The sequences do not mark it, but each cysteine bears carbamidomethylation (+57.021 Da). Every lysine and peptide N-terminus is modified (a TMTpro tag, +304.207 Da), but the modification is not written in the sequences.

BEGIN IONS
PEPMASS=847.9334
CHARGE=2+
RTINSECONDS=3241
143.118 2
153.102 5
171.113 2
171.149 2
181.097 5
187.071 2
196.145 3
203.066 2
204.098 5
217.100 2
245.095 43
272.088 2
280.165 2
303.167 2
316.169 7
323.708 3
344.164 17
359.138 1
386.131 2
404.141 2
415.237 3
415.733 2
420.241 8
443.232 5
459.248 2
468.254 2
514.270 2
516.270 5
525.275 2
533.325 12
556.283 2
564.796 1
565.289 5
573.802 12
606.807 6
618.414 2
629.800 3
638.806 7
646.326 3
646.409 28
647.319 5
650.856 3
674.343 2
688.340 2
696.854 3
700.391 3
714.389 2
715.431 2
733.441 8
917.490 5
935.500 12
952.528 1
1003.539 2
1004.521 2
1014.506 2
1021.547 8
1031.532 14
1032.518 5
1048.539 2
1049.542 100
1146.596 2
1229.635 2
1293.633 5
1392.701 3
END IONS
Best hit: DLISDSNPM[Oxidation]VVAN (near certain)
Modified residues: oxidation on M9; Chemical formula: C65[13C]7H120N16[15N]2O26S; Monoisotopic mass: 1693.8517 Da; Matched intensity: 73%; Bond coverage: 10 of 12; Organism: Mus musculus; Observed mass: 1693.852 Da; Specificity: one end was not made by the enzyme
Ion assignments: {"VA-CO internal": 143.12, "VA internal": 171.11, "y_2-NH3": 187.07, "SD internal": 203.07, "y_2": 204.10, "PM[Oxidation]-CO internal": 217.10, "PM[Oxidation] internal": 245.10, "y_3": 303.17, "PM[Oxidation]V internal": 344.16, "NPM[Oxidation] internal": 359.14, "SDSN internal": 404.14, "b_1": 420.24, "PM[Oxidation]VV internal": 443.23, "PM[Oxidation]VVA internal": 514.27, "b_2": 533.33, "a_3": 618.41, "y_6": 646.33, "b_3": 646.41, "b_4-H2O": 715.43, "b_4": 733.44, "b_6-H2O": 917.49, "b_6": 935.50, "a_7": 1021.55, "b_7-H2O": 1031.53, "b_7-NH3": 1032.52, "b_7": 1049.54, "b_8": 1146.60, "b_9-CH4SO": 1229.64, "b_9": 1293.63, "b_10": 1392.70}

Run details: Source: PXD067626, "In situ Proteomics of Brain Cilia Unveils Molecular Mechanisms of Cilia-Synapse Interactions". Species of origin: Mus musculus. Sample conditions: extract: streptavidin-enriched biotinylated proteins; fraction: fraction 4. The protein sample was treated with trypsin for digestion. Fragmentation by HCD.